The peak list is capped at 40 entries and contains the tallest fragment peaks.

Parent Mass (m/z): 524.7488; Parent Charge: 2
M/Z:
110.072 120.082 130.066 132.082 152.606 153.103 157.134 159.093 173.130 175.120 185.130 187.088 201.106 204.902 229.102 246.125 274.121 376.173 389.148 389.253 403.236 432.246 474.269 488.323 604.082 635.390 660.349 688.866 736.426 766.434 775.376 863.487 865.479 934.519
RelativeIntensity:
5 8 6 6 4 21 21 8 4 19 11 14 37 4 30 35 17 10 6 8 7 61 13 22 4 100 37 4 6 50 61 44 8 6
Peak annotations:
y1: 175.120
y3: 403.236
y4: 474.269
y5: 660.349
y6: 775.376
b2: 274.121
b3: 389.148
a2: 246.125
immonium W: 159.093
Match: SWDWALDR
Est. probability: 99%
Chemical formula: C48H65N13O14
Monoisotopic mass: 1047.4774 Da
Error: +5.4 ppm
Explained intensity: 29%
Bonds covered: 5 of 7
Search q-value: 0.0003
Protein match: 4Fe-4S Mo/W bis-MGD-type domain-containing protein (C3Y92_09255, A0A4P6I0W8)
Residues the ladder does not order: S1-W2, L6-D7
Another precursor seems to contribute: LAPMFVTLR (2+, m/z 524.31): b2 185.130, y3 389.253, y4 488.323, y5 635.390, y6 766.434, y7 863.487, y8 934.519

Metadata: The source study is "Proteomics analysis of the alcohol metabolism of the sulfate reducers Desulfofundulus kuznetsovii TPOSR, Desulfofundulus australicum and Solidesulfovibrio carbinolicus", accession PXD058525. Conditions of this sample: material: cells; genotype: wild type; treatment: electron donor: methanol; dose: 20 mM; medium: sulfate basal medium with cobalt and vitamin B12; time: mid-exponential phase. Protease for the digest: trypsin. Mass spectrometer Orbitrap Exploris 480, fragmentation HCD.